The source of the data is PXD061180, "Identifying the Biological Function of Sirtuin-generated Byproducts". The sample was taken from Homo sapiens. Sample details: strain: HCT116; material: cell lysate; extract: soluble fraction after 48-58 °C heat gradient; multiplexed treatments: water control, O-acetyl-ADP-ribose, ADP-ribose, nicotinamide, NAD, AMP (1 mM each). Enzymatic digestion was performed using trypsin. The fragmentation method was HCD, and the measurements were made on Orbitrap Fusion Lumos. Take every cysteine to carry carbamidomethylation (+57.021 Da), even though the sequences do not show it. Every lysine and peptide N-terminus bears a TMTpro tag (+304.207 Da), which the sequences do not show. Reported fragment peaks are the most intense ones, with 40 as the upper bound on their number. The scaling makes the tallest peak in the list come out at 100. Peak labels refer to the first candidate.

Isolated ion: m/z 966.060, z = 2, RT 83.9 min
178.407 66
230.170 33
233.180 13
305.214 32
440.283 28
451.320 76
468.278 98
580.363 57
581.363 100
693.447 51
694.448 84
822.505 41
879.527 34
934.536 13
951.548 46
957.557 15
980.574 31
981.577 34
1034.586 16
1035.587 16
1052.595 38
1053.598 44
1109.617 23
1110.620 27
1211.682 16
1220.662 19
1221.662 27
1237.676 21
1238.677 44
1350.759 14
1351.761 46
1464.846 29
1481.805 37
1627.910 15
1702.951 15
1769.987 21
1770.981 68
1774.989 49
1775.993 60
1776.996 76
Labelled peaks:
451.320 y_1 +K
580.363 y_2 +E
693.447 y_3 +L
879.527 y_4 +W
980.574 y_5 +T
1109.617 y_6 +E
1237.676 y_7 +Q
1350.759 y_8 +L
468.278 b_1 +Y
581.363 b_2 +L
694.448 b_3 +L
822.505 b_4 +Q
951.548 b_5 +E
1052.595 b_6 +T
1238.677 b_7 +W
1351.761 b_8 +L
1034.586 b_6-H2O
1220.662 b_7-H2O
440.283 a_1
957.557 prec-NH3 2+
305.214 cleaved tag
981.577 y_5 13C
1035.587 b_6-H2O 13C
1053.598 b_6 13C
1110.620 y_6 13C
1221.662 b_7-H2O 13C
Proposed sequence: YLLQETWLEK [confident]
PTMs: only the fixed ones | Chemical formula: C79[13C]14H145N15[15N]4O24 | Calculated mass: 1930.1061 Da | Bonds covered: 9 of 9 | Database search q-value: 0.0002 | Taxon: Homo sapiens | Order taken from the database: none